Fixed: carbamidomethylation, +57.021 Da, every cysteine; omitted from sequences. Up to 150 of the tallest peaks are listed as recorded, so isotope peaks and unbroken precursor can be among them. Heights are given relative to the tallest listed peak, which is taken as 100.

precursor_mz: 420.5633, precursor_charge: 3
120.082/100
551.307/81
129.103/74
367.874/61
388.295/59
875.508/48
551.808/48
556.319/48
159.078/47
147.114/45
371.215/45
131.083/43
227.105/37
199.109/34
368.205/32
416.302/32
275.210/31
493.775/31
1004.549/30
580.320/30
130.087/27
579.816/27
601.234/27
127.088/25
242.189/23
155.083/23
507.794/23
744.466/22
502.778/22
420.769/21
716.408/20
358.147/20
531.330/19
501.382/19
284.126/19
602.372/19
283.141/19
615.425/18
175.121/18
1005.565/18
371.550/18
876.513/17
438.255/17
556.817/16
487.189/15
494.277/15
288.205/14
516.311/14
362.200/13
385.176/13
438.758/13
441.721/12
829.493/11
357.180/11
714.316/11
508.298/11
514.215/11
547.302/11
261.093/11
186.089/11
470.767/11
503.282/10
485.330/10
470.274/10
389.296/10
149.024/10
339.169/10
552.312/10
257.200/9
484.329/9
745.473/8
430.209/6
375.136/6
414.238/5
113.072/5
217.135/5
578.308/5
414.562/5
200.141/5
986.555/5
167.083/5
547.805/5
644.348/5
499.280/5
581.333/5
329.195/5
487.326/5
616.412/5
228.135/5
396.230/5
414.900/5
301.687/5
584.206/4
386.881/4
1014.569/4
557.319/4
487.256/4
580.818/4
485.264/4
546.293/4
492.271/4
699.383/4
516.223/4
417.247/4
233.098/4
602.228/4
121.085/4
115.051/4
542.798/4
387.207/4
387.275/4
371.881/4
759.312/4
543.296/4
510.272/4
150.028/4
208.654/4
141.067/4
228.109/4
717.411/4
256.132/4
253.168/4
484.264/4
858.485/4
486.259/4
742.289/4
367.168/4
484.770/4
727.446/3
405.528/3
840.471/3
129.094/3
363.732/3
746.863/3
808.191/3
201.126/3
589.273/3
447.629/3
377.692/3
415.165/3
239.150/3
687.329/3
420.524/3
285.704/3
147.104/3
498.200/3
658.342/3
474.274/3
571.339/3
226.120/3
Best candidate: TGPEMQ(deam)NILKK (confidence 75%); alternatively TGPEMQN(deam)ILKK (confidence 25%)
The fragments leave the site open.
From protein: Multiple inositol polyphosphate phosphatase 1 (MINPP1, Q9UNW1)
Observed mass: 1258.668 Da
What each peak is under the best match: 147.11 y1, 275.21 y2, 388.30 y3, 501.38 y4, 615.43 y5, 744.47 y6, 875.51 y7, 438.26 y7^2+, 1004.55 y8, 502.78 y8^2+, 551.31 y9^2+, 367.87 y9^3+, 579.82 y10^2+, 386.88 y10^3+, 159.08 b2, 256.13 b3, 385.18 b4, 516.22 b5, 759.31 b7, 129.10 y1-18, 130.09 y1-17, 257.20 y2-18, 727.45 y6-17, 858.49 y7-17, 493.78 y8-18^2+, 542.80 y9-17^2+, 141.07 b2-18, 367.17 b4-18, 498.20 b5-18, 131.08 a2, 228.14 a3, 357.18 a4, 414.56 precursor-18^3+, 284.13 internal GPE, 358.15 internal PEM, 375.14 internal MQ(deam)N, 415.17 internal GPEM, 487.19 internal PEMQ(deam), 601.23 internal PEMQ(deam)N, 714.32 internal PEMQ(deam)NI, 368.21 y9^3+ isotope, 389.30 y3 isotope, 414.90 precursor-18^3+ isotope, 438.76 y7^2+ isotope, 494.28 y8-18^2+ isotope, 503.28 y8^2+ isotope, 543.30 y9-17^2+ isotope, 551.81 y9^2+ isotope, 552.31 y9^2+ 2nd isotope, 580.32 y10^2+ isotope, 580.82 y10^2+ 2nd isotope, 745.47 y6 isotope, 876.51 y7 isotope

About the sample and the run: organism=Homo sapiens. For digestion, trypsin was used. The fragmentation method was HCD.